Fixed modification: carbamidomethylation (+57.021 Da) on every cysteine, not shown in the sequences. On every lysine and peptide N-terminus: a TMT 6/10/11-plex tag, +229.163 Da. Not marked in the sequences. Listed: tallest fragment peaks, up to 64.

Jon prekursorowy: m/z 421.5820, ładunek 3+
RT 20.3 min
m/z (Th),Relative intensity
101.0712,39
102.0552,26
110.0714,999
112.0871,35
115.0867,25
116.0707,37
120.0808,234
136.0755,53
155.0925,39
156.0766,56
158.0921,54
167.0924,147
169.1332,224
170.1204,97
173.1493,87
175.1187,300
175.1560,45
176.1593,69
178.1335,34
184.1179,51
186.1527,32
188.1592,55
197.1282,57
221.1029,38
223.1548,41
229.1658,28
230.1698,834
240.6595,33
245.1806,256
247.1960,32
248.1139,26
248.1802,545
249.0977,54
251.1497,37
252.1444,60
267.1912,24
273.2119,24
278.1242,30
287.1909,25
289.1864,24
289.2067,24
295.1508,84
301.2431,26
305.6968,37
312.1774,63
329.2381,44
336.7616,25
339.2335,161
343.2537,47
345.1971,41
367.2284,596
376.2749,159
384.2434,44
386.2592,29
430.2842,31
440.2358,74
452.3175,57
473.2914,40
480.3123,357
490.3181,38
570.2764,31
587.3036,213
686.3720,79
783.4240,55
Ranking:
  HLPVFQHR - very high
Elemental formula: C56[13C]4H92N17[15N]O12 | Precursor mass error: -0.4 ppm | Explained intensity: 64% | Bond coverage: 7 of 7 | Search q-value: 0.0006 | Organism: Homo sapiens | Residues whose order the peaks leave open: none
Fragment annotation: immonium H (110.07) | intact tag (230.17) | b1 (367.23) | b2 (480.31) | y1 (175.12) | immonium F (120.08) | PV-CO internal (169.13) | y4 (587.30) | a1 (339.23) | y2-NH3 (295.15) | y5 (686.37) | y3 (440.24) | y2 (312.18) | PV internal (197.13) | a2 (452.32) | y6 (783.42) | y1-NH3 (158.09) | b1 2+ (184.12) | immonium Q (101.07) | immonium R-NH3 (112.09) | b2 2+ (240.66) | y4-NH3 (570.28) | b3 2+ (289.19)

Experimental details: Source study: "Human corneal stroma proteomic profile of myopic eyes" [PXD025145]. The sample comes from Homo sapiens. Experimental condition: run type: fraction series; material: corneal stroma tissue (surgical lenticule); clinical group: myopia; tmt channels: low myopia (3 pools) and high myopia (3 pools); fraction: fraction 14. Digestion was done with trypsin. Tandem mass spectra were obtained on Q Exactive by means of HCD fragmentation.